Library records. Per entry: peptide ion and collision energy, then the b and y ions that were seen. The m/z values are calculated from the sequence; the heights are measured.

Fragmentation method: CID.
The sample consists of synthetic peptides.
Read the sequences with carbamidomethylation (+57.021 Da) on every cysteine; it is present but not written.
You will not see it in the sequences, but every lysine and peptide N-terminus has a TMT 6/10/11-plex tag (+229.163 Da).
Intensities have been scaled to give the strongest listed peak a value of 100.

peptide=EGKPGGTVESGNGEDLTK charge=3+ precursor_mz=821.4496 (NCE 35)
359.213=9 b1|376.276=16 y1|387.250=12 b3^2+|416.234=2 b2
464.287=4 b5^2+|477.323=23 y2|492.798=6 b6^2+|543.321=15 b7^2+
590.407=62 y3|592.856=24 b8^2+|657.377=54 b9^2+|700.893=27 b10^2+
705.434=28 y4|729.404=20 b11^2+|768.391=4 y13^2+|773.492=24 b3
786.425=48 b12^2+|814.936=8 b13^2+|834.477=6 y5|845.428=7 y15^2+
870.545=3 b4|879.457=35 b14^2+|891.498=23 y6|927.566=6 b5
936.971=100 b15^2+|984.588=3 b6|993.513=23 b16^2+|1005.541=10 y7
1044.036=8 b17^2+|1052.568=20 y17^2+|1062.563=17 y8|1085.635=3 b7
1149.595=25 y9|1184.704=4 b8|1278.637=9 y10|1313.747=5 b9
1377.706=3 y11|1400.779=2 b10|1457.800=1 b11|1478.754=1 y12
1535.775=2 y13|1689.849=8 y15

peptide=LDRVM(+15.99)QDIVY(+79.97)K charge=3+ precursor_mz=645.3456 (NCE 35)
307.695=9 b3^2+|343.254=17 b1|357.229=3 b4^2+|359.691=6 y3^2+
376.276=13 y1|416.233=2 y4^2+|430.747=3 b5^2+|458.281=17 b2
494.776=8 b6^2+|537.775=1 y6^2+|552.289=77 b7^2+|608.831=20 b8^2+
611.293=1 y7^2+|614.382=6 b3|619.305=100 y2|658.366=11 b9^2+
713.451=1 b4|718.374=42 y3|738.878=16 y9^2+|779.881=6 b10^2+
796.391=3 y10^2+|831.458=82 y4|860.486=1 b5|946.485=8 y5
1103.572=1 b7

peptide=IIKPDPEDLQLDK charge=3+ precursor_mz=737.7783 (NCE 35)
376.276=3 y1|407.302=2 b3^2+|491.303=1 y2|513.342=100 b5^2+
604.387=1 y3|626.389=1 b7^2+|683.903=6 b8^2+|804.474=2 b10^2+
845.529=3 y5|918.530=4 b12^2+|1025.676=1 b5|1186.652=26 y8

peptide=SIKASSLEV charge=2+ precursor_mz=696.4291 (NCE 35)
317.202=2 b1|429.794=3 b4^2+|430.286=5 b2|473.310=12 b5^2+
516.826=27 b6^2+|573.368=23 b7^2+|637.890=100 b8^2+|787.544=2 b3
858.581=2 b4|945.613=2 b5|962.572=4 y7|1032.645=1 b6
1075.656=2 y8|1145.729=2 b7

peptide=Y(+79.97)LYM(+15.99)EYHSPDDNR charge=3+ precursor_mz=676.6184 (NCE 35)
289.162=49 y2|404.189=9 y3|420.683=10 y7^2+|473.200=6 b1
502.215=9 y8^2+|519.216=8 y4|566.736=5 y9^2+|586.284=4 b2
616.269=35 y5|640.254=11 y10^2+|663.277=24 b7^2+|703.301=30 y6
706.793=19 b8^2+|721.786=4 y11^2+|749.347=14 b3|755.320=3 b9^2+
778.328=3 y12^2+|812.833=17 b10^2+|840.359=15 y7|870.347=100 b11^2+
896.383=10 b4|927.368=14 b12^2+|1003.423=2 y8|1025.425=13 b5
1132.465=1 y9|1188.489=13 b6

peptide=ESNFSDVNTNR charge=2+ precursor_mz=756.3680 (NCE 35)
289.162=1 y2|359.213=10 b1|390.210=2 y3|403.194=7 y7^2+
446.245=4 b2|504.252=4 y4|560.288=8 b3|603.321=100 y5
707.356=9 b4|718.348=3 y6|794.388=5 b5|805.380=6 y7
909.415=95 b6|952.448=6 y8|1008.484=15 b7|1066.491=6 y9
1122.526=7 b8|1153.523=17 y10|1223.574=3 b9|1337.617=7 b10

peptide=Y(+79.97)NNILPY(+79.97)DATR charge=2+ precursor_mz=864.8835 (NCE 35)
276.167=1 y2|347.204=13 y3|462.231=3 y4|473.200=7 b1
587.243=4 b2|701.286=10 b3|705.260=3 y5|802.313=100 y6
814.370=37 b4|915.397=31 y7|927.454=79 b5|1024.507=2 b6
1028.481=5 y8|1142.524=2 y9|1256.567=3 y10|1267.536=2 b7
1382.563=13 b8|1453.600=1 b9|1554.648=1 b10

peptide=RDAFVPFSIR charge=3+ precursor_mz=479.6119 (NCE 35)
175.119=12 y1|188.121=1 y3^2+|193.639=4 b1^2+|251.153=32 b2^2+
286.671=7 b3^2+|288.203=1 y2|310.182=37 y5^2+|360.206=29 b4^2+
375.235=14 y3|409.740=66 b5^2+|458.266=11 b6^2+|501.298=1 b2
522.303=19 y4|531.800=16 b7^2+|572.335=1 b3|575.316=53 b8^2+
619.356=100 y5|631.858=19 b9^2+|718.425=6 y6|719.404=13 b4
818.472=13 b5|865.493=2 y7|936.530=10 y8|1149.625=2 b8

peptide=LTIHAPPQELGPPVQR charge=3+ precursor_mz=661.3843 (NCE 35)
347.726=7 b4^2+|383.245=3 b5^2+|383.732=2 y7^2+|431.771=2 b6^2+
444.302=2 b2|544.327=1 b8^2+|557.386=7 b3|560.809=3 y10^2+
596.352=8 y5|609.336=100 y11^2+|644.854=10 y12^2+|653.373=7 y6
693.901=3 b11^2+|694.445=22 b4|765.482=36 b5|766.457=22 y7
895.500=3 y8|904.517=2 b15^2+|1120.611=4 y10|1217.664=2 y11

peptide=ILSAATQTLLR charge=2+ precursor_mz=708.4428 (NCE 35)
288.203=2 y2|315.700=24 y5^2+|343.254=53 b1|401.287=3 y3
456.338=35 b2|502.335=5 y4|543.370=22 b3|614.407=18 b4
630.393=6 y5|685.445=24 b5|731.441=11 y6|786.492=13 b6
802.478=20 y7|873.515=23 y8|914.551=9 b7|960.547=66 y9
1015.599=10 b8|1073.631=100 y10|1128.683=9 b9|1241.767=14 b10